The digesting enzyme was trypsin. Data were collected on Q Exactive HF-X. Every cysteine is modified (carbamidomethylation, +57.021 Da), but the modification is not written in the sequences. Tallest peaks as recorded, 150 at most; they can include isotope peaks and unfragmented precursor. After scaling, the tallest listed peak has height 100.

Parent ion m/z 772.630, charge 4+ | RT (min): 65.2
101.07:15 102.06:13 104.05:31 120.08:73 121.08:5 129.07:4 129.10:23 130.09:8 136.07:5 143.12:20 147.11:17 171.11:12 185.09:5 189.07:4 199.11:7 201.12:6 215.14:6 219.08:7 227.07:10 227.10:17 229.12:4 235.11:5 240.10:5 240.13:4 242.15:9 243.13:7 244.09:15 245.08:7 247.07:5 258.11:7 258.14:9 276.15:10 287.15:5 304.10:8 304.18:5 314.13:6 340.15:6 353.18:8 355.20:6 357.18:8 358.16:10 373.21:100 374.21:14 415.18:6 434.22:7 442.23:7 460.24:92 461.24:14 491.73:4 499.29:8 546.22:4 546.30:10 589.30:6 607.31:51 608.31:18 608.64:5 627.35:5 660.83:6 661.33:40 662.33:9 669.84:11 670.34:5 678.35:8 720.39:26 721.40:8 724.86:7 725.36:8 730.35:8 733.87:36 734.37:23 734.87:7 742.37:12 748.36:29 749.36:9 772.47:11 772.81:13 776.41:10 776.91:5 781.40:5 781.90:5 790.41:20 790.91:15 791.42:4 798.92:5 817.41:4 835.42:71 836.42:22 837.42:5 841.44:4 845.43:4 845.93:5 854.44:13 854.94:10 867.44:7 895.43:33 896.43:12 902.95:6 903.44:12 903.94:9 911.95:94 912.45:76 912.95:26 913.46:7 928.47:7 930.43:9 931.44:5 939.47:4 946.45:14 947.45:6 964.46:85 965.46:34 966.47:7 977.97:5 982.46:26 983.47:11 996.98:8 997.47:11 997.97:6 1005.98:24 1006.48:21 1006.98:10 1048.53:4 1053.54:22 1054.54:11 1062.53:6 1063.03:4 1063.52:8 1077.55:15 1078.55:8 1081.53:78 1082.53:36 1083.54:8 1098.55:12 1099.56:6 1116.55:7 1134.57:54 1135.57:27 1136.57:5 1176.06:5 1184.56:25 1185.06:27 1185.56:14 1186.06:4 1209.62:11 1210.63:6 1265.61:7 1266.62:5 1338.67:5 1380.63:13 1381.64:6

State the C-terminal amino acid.
K = lysine.

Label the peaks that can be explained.
147.11 (y1); 276.15 (y2); 373.21 (y3); 460.24 (y4); 607.31 (y5); 720.39 (y6); 835.42 (y7); 964.46 (y8); 1077.55 (y9); 1134.57 (y10); 1265.61 (y11); 1380.63 (y12); 304.18 (b2); 546.30 (b4); 661.33 (b5); 748.36 (b6); 895.43 (b7); 982.46 (b8); 491.73 (b8²⁺); 1081.53 (b9); 1209.62 (b10); 1338.67 (b11); 669.84 (b11²⁺); 733.87 (b12²⁺); 790.41 (b13²⁺); 854.44 (b14²⁺); 911.95 (b15²⁺); 1005.98 (b17²⁺); 1062.53 (b18²⁺); 1184.56 (b20²⁺); 129.10 (y1-H2O); 130.09 (y1-NH3); 258.14 (y2-H2O); 355.20 (y3-H2O); 442.23 (y4-H2O); 589.30 (y5-H2O); 817.41 (y7-H2O); 946.45 (y8-H2O); 1116.55 (y10-H2O); 287.15 (b2-NH3); 730.35 (b6-H2O); 1063.52 (b9-H2O); 660.83 (b11-H2O²⁺); 724.86 (b12-H2O²⁺); 725.36 (b12-NH3²⁺); 781.40 (b13-H2O²⁺); 845.43 (b14-H2O²⁺); 845.93 (b14-NH3²⁺); 902.95 (b15-H2O²⁺); 903.44 (b15-NH3²⁺); 996.98 (b17-H2O²⁺); 867.44 (a7); 1053.54 (a9); 143.12 (internal-GL-CO); 171.11 (internal-GL); 185.09 (internal-SP); 189.07 (internal-MG); 199.11 (internal-PE-CO); 201.12 (internal-DL-CO); 215.14 (internal-IE-CO); 219.08 (internal-DM-CO); 227.07 (internal-ED-H2O); 227.10 (internal-PE); 229.12 (internal-DL); 235.11 (internal-SF); 240.10 (internal-EQ-H2O); 242.15 (internal-QL); 243.13 (internal-IE); 244.09 (internal-QD); 245.08 (internal-ED); 247.07 (internal-DM); 258.11 (internal-EQ); 304.10 (internal-DMG); 314.13 (internal-SPE); 340.15 (internal-IED-H2O); 357.18 (internal-LQD); 358.16 (internal-IED); 415.18 (internal-GLED); 499.29 (internal-KEQL); 101.07 (imm(Q)); 102.06 (imm(E)); 104.05 (imm(M)); 120.08 (imm(F)); 121.08 (imm(F)+i); 374.21 (y3+i); 461.24 (y4+i); 608.31 (y5+i); 662.33 (b5+i); 670.34 (b11²⁺+i); 721.40 (y6+i); 734.37 (b12²⁺+i); 734.87 (b12²⁺+2i); 749.36 (b6+i); 781.90 (b13-H2O²⁺+i); 790.91 (b13²⁺+i); 791.42 (b13²⁺+2i); 836.42 (y7+i); 837.42 (y7+2i); 854.94 (b14²⁺+i); 896.43 (b7+i); 903.94 (b15-NH3²⁺+i); 912.45 (b15²⁺+i); 912.95 (b15²⁺+2i); 913.46 (b15²⁺+3i); 947.45 (y8-H2O+i); 965.46 (y8+i); 966.47 (y8+2i); 983.47 (b8+i); 997.47 (b17-H2O²⁺+i); 997.97 (b17-H2O²⁺+2i); 1006.48 (b17²⁺+i); 1006.98 (b17²⁺+2i); 1054.54 (a9+i); 1063.03 (b18²⁺+i); 1078.55 (y9+i); 1082.53 (b9+i); 1083.54 (b9+2i); 1135.57 (y10+i); 1136.57 (y10+2i); 1185.06 (b20²⁺+i); 1185.56 (b20²⁺+2i); 1186.06 (b20²⁺+3i); 1210.63 (b10+i); 1381.64 (y12+i)

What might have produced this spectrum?
FRIEDSFSVKEQLQDMGLEDLFSPEK - 99%

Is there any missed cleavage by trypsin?
The missed-cleavage count is 2, with no cut after R2 and K10.

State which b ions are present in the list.
b2, b4, b5, b6, b7, b8, b9, b10, b11, b12, b13, b14, b15, b17, b18 and b20.

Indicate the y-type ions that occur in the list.
y1, y2, y3, y4, y5, y6, y7, y8, y9, y10, y11 and y12.